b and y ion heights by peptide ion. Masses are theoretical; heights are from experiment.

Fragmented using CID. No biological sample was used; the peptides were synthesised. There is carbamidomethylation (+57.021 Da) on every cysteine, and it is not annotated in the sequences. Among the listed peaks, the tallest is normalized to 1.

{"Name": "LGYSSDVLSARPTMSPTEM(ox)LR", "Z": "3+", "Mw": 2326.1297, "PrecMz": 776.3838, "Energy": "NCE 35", "peaks": [[282.644, 0.02, "y(4)²⁺"], [288.203, 0.02, "y(2)"], [334.176, 0.04, "b(3)"], [381.694, 0.05, "y(6)²⁺"], [421.208, 0.06, "b(4)"], [425.210, 0.06, "y(7)²⁺"], [435.238, 0.02, "y(3)"], [490.731, 0.07, "y(8)²⁺"], [508.240, 0.06, "b(5)"], [541.254, 0.04, "y(9)²⁺"], [564.281, 0.02, "y(4)"], [575.299, 0.36, "b(11)²⁺"], [589.781, 0.28, "y(10)²⁺"], [623.267, 0.16, "b(6)"], [665.329, 0.04, "y(5)"], [667.831, 0.46, "y(11)²⁺"], [674.349, 0.04, "b(13)²⁺"], [703.350, 0.35, "y(12)²⁺"], [722.336, 0.27, "b(7)"], [739.869, 0.15, "b(14)²⁺"], [746.866, 1.00, "y(13)²⁺"], [762.381, 0.16, "y(6)"], [803.408, 0.99, "y(14)²⁺"], [831.911, 0.02, "b(16)²⁺"], [835.420, 0.17, "b(8)"], [849.413, 0.08, "y(7)"], [852.942, 0.36, "y(15)²⁺"], [882.435, 0.02, "b(17)²⁺"], [910.456, 0.36, "y(16)²⁺"], [922.452, 0.08, "b(9)"], [946.957, 0.02, "b(18)²⁺"], [953.972, 0.62, "y(17)²⁺"], [980.454, 0.11, "y(8)"], [993.489, 0.07, "b(10)"], [997.488, 0.60, "y(18)²⁺"], [1020.474, 0.01, "b(19)²⁺"], [1079.019, 0.15, "y(19)²⁺"], [1081.502, 0.02, "y(9)"], [1107.530, 0.31, "y(20)²⁺"], [1149.590, 0.09, "b(11)"], [1178.554, 0.28, "y(10)"], [1347.690, 0.02, "b(13)"], [1405.693, 0.01, "y(12)"]]}

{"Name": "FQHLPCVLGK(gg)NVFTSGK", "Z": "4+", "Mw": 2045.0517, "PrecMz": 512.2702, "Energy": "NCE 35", "peaks": [[204.134, 0.03, "y(2)"], [270.145, 0.04, "y(5)²⁺"], [276.134, 0.03, "b(2)"], [291.166, 0.10, "y(3)"], [312.169, 0.03, "b(5)²⁺"], [319.679, 0.01, "y(6)²⁺"], [376.701, 0.02, "y(7)²⁺"], [388.884, 0.04, "y(10)³⁺"], [392.214, 0.64, "y(4)"], [413.193, 0.11, "b(3)"], [421.907, 0.01, "y(11)³⁺"], [432.229, 0.08, "b(10)³⁺"], [441.718, 0.31, "b(7)²⁺"], [470.243, 0.17, "b(11)³⁺"], [475.250, 0.27, "y(12)³⁺"], [498.260, 0.96, "b(8)²⁺"], [503.266, 0.24, "b(12)³⁺"], [526.277, 0.64, "b(4)"], [539.282, 1.00, "y(5)"], [545.296, 0.06, "y(14)³⁺"], [552.289, 0.14, "b(13)³⁺"], [582.822, 0.86, "y(10)²⁺"], [585.971, 0.02, "b(14)³⁺"], [590.982, 0.14, "y(15)³⁺"], [614.982, 0.03, "b(15)³⁺"], [623.330, 0.03, "b(5)"], [632.356, 0.46, "y(11)²⁺"], [633.989, 0.18, "b(16)³⁺"], [638.351, 0.18, "y(6)"], [647.840, 0.11, "b(10)²⁺"], [704.861, 0.09, "b(11)²⁺"], [712.372, 0.12, "y(12)²⁺"], [752.394, 0.15, "y(7)"], [754.396, 0.12, "b(12)²⁺"], [760.898, 0.06, "y(13)²⁺"], [783.361, 0.05, "b(6)"], [827.930, 0.01, "b(13)²⁺"], [882.429, 0.11, "b(7)"], [995.513, 0.02, "b(8)"], [1051.553, 0.01, "y(9)"]]}

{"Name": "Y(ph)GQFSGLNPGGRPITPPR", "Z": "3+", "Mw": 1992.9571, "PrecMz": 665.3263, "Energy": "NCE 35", "peaks": [[235.640, 0.02, "y(4)²⁺"], [272.172, 0.01, "y(2)"], [301.058, 0.11, "b(2)"], [340.708, 0.04, "y(6)²⁺"], [369.224, 0.03, "y(3)"], [418.759, 0.04, "y(7)²⁺"], [429.117, 0.13, "b(3)"], [447.269, 0.05, "y(8)²⁺"], [470.272, 0.03, "y(4)"], [475.780, 0.04, "y(9)²⁺"], [524.307, 0.93, "y(10)²⁺"], [576.185, 0.20, "b(4)"], [581.328, 0.54, "y(11)²⁺"], [583.356, 0.04, "y(5)"], [637.870, 0.17, "y(12)²⁺"], [657.785, 0.10, "b(12)²⁺"], [680.409, 0.12, "y(6)"], [709.897, 1.00, "y(14)²⁺"], [720.239, 0.02, "b(6)"], [762.853, 0.02, "b(14)²⁺"], [783.431, 0.38, "y(15)²⁺"], [813.377, 0.02, "b(15)²⁺"], [833.323, 0.09, "b(7)"], [847.460, 0.03, "y(16)²⁺"], [875.971, 0.01, "y(17)²⁺"], [910.430, 0.01, "b(17)²⁺"], [947.366, 0.16, "b(8)"], [1044.419, 0.01, "b(9)"], [1101.440, 0.01, "b(10)"], [1158.462, 0.01, "b(11)"], [1314.563, 0.02, "b(12)"]]}

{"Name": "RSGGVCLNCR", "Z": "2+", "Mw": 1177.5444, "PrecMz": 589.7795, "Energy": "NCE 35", "peaks": [[175.119, 0.17, "y(1)"], [244.140, 0.11, "b(2)"], [301.162, 0.11, "b(3)"], [309.145, 0.06, "b(6)²⁺"], [335.150, 0.14, "y(2)"], [358.183, 0.08, "b(4)"], [365.687, 0.06, "b(7)²⁺"], [449.193, 0.14, "y(3)"], [457.252, 0.44, "b(5)"], [468.213, 0.08, "y(8)²⁺"], [502.724, 0.17, "b(9)²⁺"], [511.729, 0.08, "y(9)²⁺"], [562.277, 0.44, "y(4)"], [617.282, 0.47, "b(6)"], [722.307, 0.25, "y(5)"], [730.366, 0.61, "b(7)"], [821.376, 0.06, "y(6)"], [844.409, 0.75, "b(8)"], [878.397, 0.11, "y(7)"], [935.419, 0.42, "y(8)"], [1004.440, 0.50, "b(9)"], [1022.451, 1.00, "y(9)"]]}

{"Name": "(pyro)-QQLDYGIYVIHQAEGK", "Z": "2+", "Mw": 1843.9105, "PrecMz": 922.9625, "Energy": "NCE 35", "peaks": [[353.182, 0.13, "b(3)"], [404.214, 0.07, "y(4)"], [441.246, 0.01, "y(8)²⁺"], [468.209, 0.27, "b(4)"], [522.777, 0.04, "y(9)²⁺"], [532.273, 0.11, "y(5)"], [579.319, 0.05, "y(10)²⁺"], [607.830, 0.06, "y(11)²⁺"], [631.272, 0.26, "b(5)"], [669.331, 0.48, "y(6)"], [688.294, 0.65, "b(6)"], [689.362, 1.00, "y(12)²⁺"], [721.359, 0.03, "b(12)²⁺"], [746.875, 0.23, "y(13)²⁺"], [756.878, 0.01, "b(13)²⁺"], [782.416, 0.60, "y(7)"], [801.378, 0.39, "b(7)"], [803.417, 0.15, "y(14)²⁺"], [821.399, 0.03, "b(14)²⁺"], [849.910, 0.04, "b(15)²⁺"], [881.484, 0.37, "y(8)"], [964.441, 0.26, "b(8)"], [1044.547, 0.82, "y(9)"], [1063.510, 0.14, "b(9)"], [1157.631, 0.14, "y(10)"], [1176.594, 0.03, "b(10)"], [1214.653, 0.40, "y(11)"], [1313.652, 0.11, "b(11)"], [1377.716, 0.06, "y(12)"], [1441.711, 0.08, "b(12)"], [1492.743, 0.05, "y(13)"], [1512.748, 0.06, "b(13)"], [1641.791, 0.09, "b(14)"], [1698.812, 0.08, "b(15)"]]}

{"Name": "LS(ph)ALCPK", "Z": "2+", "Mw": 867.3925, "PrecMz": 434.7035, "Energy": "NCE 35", "peaks": [[147.113, 0.06, "y(1)"], [244.166, 0.38, "y(2)"], [259.144, 0.01, "y(4)²⁺"], [281.090, 0.38, "b(2)"], [294.662, 0.05, "y(5)²⁺"], [352.127, 0.08, "b(3)"], [378.162, 0.34, "y(6)²⁺"], [404.196, 0.63, "y(3)"], [465.211, 0.13, "b(4)"], [517.280, 0.44, "y(4)"], [588.317, 1.00, "y(5)"], [625.242, 0.13, "b(5)"], [722.294, 0.07, "b(6)"], [755.316, 0.44, "y(6)"]]}

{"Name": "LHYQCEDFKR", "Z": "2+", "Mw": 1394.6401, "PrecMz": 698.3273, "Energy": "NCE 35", "peaks": [[251.150, 0.35, "b(2)"], [303.214, 0.01, "y(2)"], [414.214, 0.20, "b(3)"], [450.282, 0.23, "y(3)"], [491.724, 0.01, "y(7)²⁺"], [542.272, 0.05, "b(4)"], [547.224, 0.01, "b(8)²⁺"], [565.309, 0.09, "y(4)"], [573.256, 0.20, "y(8)²⁺"], [611.271, 0.02, "b(9)²⁺"], [641.785, 0.52, "y(9)²⁺"], [831.345, 0.04, "b(6)"], [854.383, 0.22, "y(6)"], [946.372, 0.22, "b(7)"], [982.441, 0.30, "y(7)"], [1093.441, 0.06, "b(8)"], [1145.504, 1.00, "y(8)"], [1221.536, 0.15, "b(9)"]]}

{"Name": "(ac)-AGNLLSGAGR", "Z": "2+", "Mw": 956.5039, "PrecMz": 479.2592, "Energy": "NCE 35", "peaks": [[171.076, 0.02, "b(2)"], [175.119, 0.14, "y(1)"], [232.140, 0.36, "y(2)"], [285.119, 0.18, "b(3)"], [303.178, 0.12, "y(3)"], [337.203, 0.01, "y(7)²⁺"], [360.199, 0.59, "y(4)"], [394.225, 0.25, "y(8)²⁺"], [398.203, 0.78, "b(4)"], [422.735, 0.22, "y(9)²⁺"], [447.231, 1.00, "y(5)"], [511.287, 0.75, "b(5)"], [560.315, 0.92, "y(6)"], [598.320, 0.54, "b(6)"], [655.341, 0.11, "b(7)"], [673.399, 0.15, "y(7)"], [726.378, 0.34, "b(8)"], [783.400, 0.13, "b(9)"], [787.442, 0.04, "y(8)"], [844.464, 0.03, "y(9)"]]}

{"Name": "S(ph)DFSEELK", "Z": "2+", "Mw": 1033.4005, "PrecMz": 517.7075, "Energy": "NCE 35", "peaks": [[147.113, 0.15, "y(1)"], [259.645, 0.11, "y(4)²⁺"], [260.197, 0.59, "y(2)"], [283.033, 0.19, "b(2)"], [303.161, 0.08, "y(5)²⁺"], [376.695, 0.19, "y(6)²⁺"], [389.239, 0.51, "y(3)"], [430.101, 0.80, "b(3)"], [434.208, 0.14, "y(7)²⁺"], [605.314, 1.00, "y(5)"], [646.176, 0.24, "b(5)"], [752.383, 0.44, "y(6)"], [775.218, 0.13, "b(6)"], [867.409, 0.02, "y(7)"], [888.302, 0.25, "b(7)"]]}

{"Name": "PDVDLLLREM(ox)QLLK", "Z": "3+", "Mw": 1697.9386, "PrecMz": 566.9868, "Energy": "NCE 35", "peaks": [[213.087, 0.15, "b(2)"], [260.197, 0.02, "y(2)"], [312.155, 0.04, "b(3)"], [427.182, 0.09, "b(4)"], [461.771, 0.02, "b(8)²⁺"], [467.263, 0.03, "y(7)²⁺"], [501.340, 0.01, "y(4)"], [523.805, 0.10, "y(8)²⁺"], [526.293, 0.02, "b(9)²⁺"], [540.266, 0.07, "b(5)"], [580.347, 0.05, "y(9)²⁺"], [599.810, 0.01, "b(10)²⁺"], [636.889, 0.34, "y(10)²⁺"], [648.375, 0.02, "y(5)"], [653.350, 0.02, "b(6)"], [663.840, 0.07, "b(11)²⁺"], [694.403, 0.44, "y(11)²⁺"], [720.382, 0.07, "b(12)²⁺"], [743.937, 1.00, "y(12)²⁺"], [766.435, 0.02, "b(7)"], [777.417, 0.03, "y(6)"], [801.450, 0.84, "y(13)²⁺"], [922.536, 0.01, "b(8)"]]}

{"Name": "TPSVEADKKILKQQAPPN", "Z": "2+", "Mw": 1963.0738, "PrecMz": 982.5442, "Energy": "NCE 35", "peaks": [[327.166, 0.54, "y(3)"], [385.208, 0.02, "b(4)"], [398.203, 0.05, "y(4)"], [514.251, 0.04, "b(5)"], [526.262, 0.02, "y(5)"], [585.288, 0.03, "b(6)"], [632.890, 0.03, "y(11)²⁺"], [654.321, 0.07, "y(6)"], [655.888, 0.03, "b(12)²⁺"], [690.404, 0.01, "y(12)²⁺"], [700.315, 0.37, "b(7)"], [719.917, 0.02, "b(13)²⁺"], [725.922, 0.03, "y(13)²⁺"], [782.416, 0.31, "y(7)"], [783.946, 0.07, "b(14)²⁺"], [790.444, 0.03, "y(14)²⁺"], [819.465, 0.73, "b(15)²⁺"], [828.410, 0.16, "b(8)"], [839.978, 0.06, "y(15)²⁺"], [867.991, 0.34, "b(16)²⁺"], [883.494, 0.41, "y(16)²⁺"], [895.500, 0.22, "y(8)"], [916.517, 0.16, "b(17)²⁺"], [932.020, 0.04, "y(17)²⁺"], [956.505, 0.18, "b(9)"], [1008.584, 0.12, "y(9)"], [1069.589, 0.22, "b(10)"], [1136.679, 0.16, "y(10)"], [1182.673, 0.38, "b(11)"], [1264.774, 0.38, "y(11)"], [1310.768, 0.28, "b(12)"], [1379.801, 0.05, "y(12)"], [1438.826, 0.07, "b(13)"], [1450.838, 0.06, "y(13)"], [1566.885, 0.12, "b(14)"], [1579.880, 0.02, "y(14)"], [1637.922, 1.00, "b(15)"]]}

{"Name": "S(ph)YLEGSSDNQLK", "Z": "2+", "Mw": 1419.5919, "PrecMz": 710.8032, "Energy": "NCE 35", "peaks": [[260.197, 0.04, "y(2)"], [331.069, 0.05, "b(2)"], [388.255, 0.03, "y(3)"], [444.153, 0.49, "b(3)"], [502.298, 0.11, "y(4)"], [545.772, 0.16, "y(10)²⁺"], [573.196, 0.23, "b(4)"], [617.325, 0.18, "y(5)"], [627.304, 0.02, "y(11)²⁺"], [630.217, 0.02, "b(5)"], [704.357, 0.18, "y(6)"], [791.389, 0.20, "y(7)"], [848.411, 1.00, "y(8)"], [919.308, 0.03, "b(8)"], [977.453, 0.68, "y(9)"], [1090.537, 0.12, "y(10)"], [1161.410, 0.03, "b(10)"], [1274.494, 0.06, "b(11)"]]}

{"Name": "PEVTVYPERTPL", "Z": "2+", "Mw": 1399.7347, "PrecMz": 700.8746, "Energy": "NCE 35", "peaks": [[227.103, 0.14, "b(2)"], [229.155, 0.06, "y(2)"], [326.171, 0.23, "b(3)"], [330.202, 0.01, "y(3)"], [356.703, 0.01, "y(6)²⁺"], [427.219, 0.10, "b(4)"], [438.235, 0.06, "y(7)²⁺"], [486.303, 0.08, "y(4)"], [487.769, 0.03, "y(8)²⁺"], [526.287, 0.23, "b(5)"], [536.277, 0.08, "b(9)²⁺"], [538.293, 0.02, "y(9)²⁺"], [586.801, 0.38, "b(10)²⁺"], [587.827, 0.16, "y(10)²⁺"], [615.346, 0.07, "y(5)"], [635.327, 0.90, "b(11)²⁺"], [652.348, 0.08, "y(11)²⁺"], [689.350, 0.29, "b(6)"], [712.399, 0.65, "y(6)"], [786.403, 0.04, "b(7)"], [875.462, 1.00, "y(7)"], [915.446, 0.03, "b(8)"], [974.531, 0.11, "y(8)"], [1071.547, 0.21, "b(9)"], [1075.578, 0.20, "y(9)"], [1172.595, 0.16, "b(10)"], [1174.647, 0.14, "y(10)"]]}

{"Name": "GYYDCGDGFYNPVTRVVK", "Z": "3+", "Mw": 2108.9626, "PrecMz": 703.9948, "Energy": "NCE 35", "peaks": [[221.092, 0.02, "b(2)"], [384.155, 0.02, "b(3)"], [499.182, 0.02, "b(4)"], [538.317, 0.01, "y(9)²⁺"], [640.362, 0.04, "y(11)²⁺"], [659.213, 0.02, "b(5)"], [726.386, 0.15, "y(13)²⁺"], [806.401, 0.23, "y(14)²⁺"], [863.914, 0.62, "y(15)²⁺"], [945.446, 1.00, "y(16)²⁺"]]}